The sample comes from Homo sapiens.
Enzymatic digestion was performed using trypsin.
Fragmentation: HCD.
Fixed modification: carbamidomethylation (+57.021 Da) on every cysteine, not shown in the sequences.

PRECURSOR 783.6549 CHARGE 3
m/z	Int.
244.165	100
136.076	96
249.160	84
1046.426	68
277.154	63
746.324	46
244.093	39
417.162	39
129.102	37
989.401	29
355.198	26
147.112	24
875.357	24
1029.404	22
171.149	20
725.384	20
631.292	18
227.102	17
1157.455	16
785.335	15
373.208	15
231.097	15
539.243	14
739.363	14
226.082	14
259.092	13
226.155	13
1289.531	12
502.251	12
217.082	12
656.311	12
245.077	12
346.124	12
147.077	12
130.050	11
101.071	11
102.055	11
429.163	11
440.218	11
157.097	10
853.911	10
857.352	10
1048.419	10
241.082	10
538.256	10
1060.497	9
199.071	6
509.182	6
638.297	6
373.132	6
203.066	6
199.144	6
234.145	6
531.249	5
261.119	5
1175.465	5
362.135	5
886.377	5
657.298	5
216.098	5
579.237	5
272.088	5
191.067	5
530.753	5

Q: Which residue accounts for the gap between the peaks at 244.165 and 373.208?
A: The distance between the peaks is 129.043, which fits the residue mass of glutamate (E), 129.043.

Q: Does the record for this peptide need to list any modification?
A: No, none.

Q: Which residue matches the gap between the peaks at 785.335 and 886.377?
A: The gap equals 101.042 and corresponds to threonine (T), which has a residue mass of 101.048.

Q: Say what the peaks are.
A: y1 +K 147.112; y2 +P 244.165; y3 +E 373.208; y4 +E 502.251; y5 +E 631.292; y6 +D 746.324; y7 +E 875.357; y8 +N 989.401; y9 +G 1046.426; b2 +IY 277.154; b3 +Y 440.218; b6 +SEE 785.335; b7 +T 886.377; b10 +SSD 1175.465; y1-H2O 129.102; y2-H2O 226.155; y3-H2O 355.198; y7-H2O 857.352; y9-NH3 1029.404; y10-NH3++ 579.237; b10-H2O 1157.455; a2 249.160; internal SE-H2O 199.071; internal SD 203.066; internal DQ-CO 216.098; internal SE 217.082; internal EP 227.102; internal ET 231.097; internal EE-H2O 241.082; internal DQ 244.093; internal ED 245.077; internal EE 259.092; internal SEE 346.124; immonium Q 101.071; immonium E 102.055; immonium Y 136.076

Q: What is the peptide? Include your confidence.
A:
1. IYYSEETSSDQGNEDEEEPK [near certain, 99%]

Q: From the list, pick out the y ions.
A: y1, y2, y3, y4, y5, y6, y7, y8 and y9.

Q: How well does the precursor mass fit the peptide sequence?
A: -1.0 ppm, based on a calculated m/z of 783.6557.